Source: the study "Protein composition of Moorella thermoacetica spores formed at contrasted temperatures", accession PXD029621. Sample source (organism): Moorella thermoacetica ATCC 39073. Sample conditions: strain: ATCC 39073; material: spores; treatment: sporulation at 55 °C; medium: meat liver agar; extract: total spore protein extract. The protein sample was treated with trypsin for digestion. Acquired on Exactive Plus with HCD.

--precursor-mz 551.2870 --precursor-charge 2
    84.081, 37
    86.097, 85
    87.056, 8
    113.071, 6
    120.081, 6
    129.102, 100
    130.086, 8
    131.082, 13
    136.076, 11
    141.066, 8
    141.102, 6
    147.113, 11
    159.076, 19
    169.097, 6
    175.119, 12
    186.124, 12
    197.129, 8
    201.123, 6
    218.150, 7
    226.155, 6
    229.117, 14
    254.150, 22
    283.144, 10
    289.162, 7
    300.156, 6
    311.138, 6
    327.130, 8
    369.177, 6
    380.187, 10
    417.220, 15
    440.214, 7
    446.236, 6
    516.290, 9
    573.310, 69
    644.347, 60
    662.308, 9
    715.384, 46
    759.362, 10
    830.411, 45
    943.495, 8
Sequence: GTLDAAGVQNR - 0.99
Chemical formula: C44H76N16O17
Monoisotopic mass: 1100.5574 Da
Share of listed intensity explained: 62%
Bond coverage: 9 of 10
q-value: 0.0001
Precursor neutral mass: 1100.559 Da
Residues the ladder does not order: G1-T2
Matched peaks:
| m/z | ion |
|---|---|
| 86.10 | imm L/I |
| 87.06 | imm N |
| 131.08 | a2 |
| 141.07 | b2-H2O |
| 159.08 | b2 |
| 175.12 | y1 |
| 201.12 | LD-CO internal |
| 229.12 | LD internal |
| 254.15 | b3-H2O |
| 289.16 | y2 |
| 300.16 | LDA internal |
| 369.18 | b4-H2O |
| 417.22 | y3 |
| 440.21 | b5-H2O |
| 516.29 | y4 |
| 573.31 | y5 |
| 644.35 | y6 |
| 715.38 | y7 |
| 830.41 | y8 |
| 943.50 | y9 |